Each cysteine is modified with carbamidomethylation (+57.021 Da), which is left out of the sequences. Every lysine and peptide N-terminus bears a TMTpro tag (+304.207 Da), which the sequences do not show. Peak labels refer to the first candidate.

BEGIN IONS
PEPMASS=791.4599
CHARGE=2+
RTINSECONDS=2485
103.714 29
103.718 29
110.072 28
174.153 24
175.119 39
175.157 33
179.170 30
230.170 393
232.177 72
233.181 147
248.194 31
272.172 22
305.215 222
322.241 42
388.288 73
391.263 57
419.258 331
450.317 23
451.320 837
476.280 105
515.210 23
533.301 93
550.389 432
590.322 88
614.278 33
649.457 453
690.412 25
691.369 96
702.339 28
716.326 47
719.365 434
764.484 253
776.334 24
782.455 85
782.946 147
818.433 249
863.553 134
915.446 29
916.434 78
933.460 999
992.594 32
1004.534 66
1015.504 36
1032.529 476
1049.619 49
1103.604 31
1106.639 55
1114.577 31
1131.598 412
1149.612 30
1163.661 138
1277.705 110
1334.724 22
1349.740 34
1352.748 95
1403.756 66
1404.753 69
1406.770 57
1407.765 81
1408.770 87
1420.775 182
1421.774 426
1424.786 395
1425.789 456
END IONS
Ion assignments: y_1 +K 451.32; y_2 +V 550.39; y_3 +V 649.46; y_4 +D 764.48; y_5 +V 863.55; y_6 +E 992.59; y_7 +G 1049.62; y_8 +G 1106.64; y_9 +G 1163.66; b_1 +N 419.26; b_2 +G 476.28; b_3 +G 533.30; b_4 +G 590.32; b_5 +E 719.37; b_6 +V 818.43; b_7 +D 933.46; b_8 +V 1032.53; b_9 +V 1131.60; b_5-17 702.34; b_7-18 915.45; b_7-17 916.43; b_8-17 1015.50; b_9-17 1114.58; a_1 391.26; a_5 691.37; a_8 1004.53; a_9 1103.60; parent-18^2+ 782.46; parent-17^2+ 782.95; tag ion 305.22
Leading candidate: NGGGEVDVVK
Est. probability: 0.99
Runners-up: none
PTMs: only the fixed ones
Monoisotopic mass: 1580.9019 Da
Error: +2.1 ppm
Measured neutral mass: 1580.905 Da
Stretches of unproven order: none

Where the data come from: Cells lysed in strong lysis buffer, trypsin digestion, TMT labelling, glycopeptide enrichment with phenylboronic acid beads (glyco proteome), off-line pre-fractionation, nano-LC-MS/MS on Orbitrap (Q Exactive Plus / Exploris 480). Conditions of this sample: organism: Homo sapiens; influenza A virus; strain: A549; material: cells; fraction: F14. Proteolysis was carried out with trypsin. Fragmentation mode: HCD.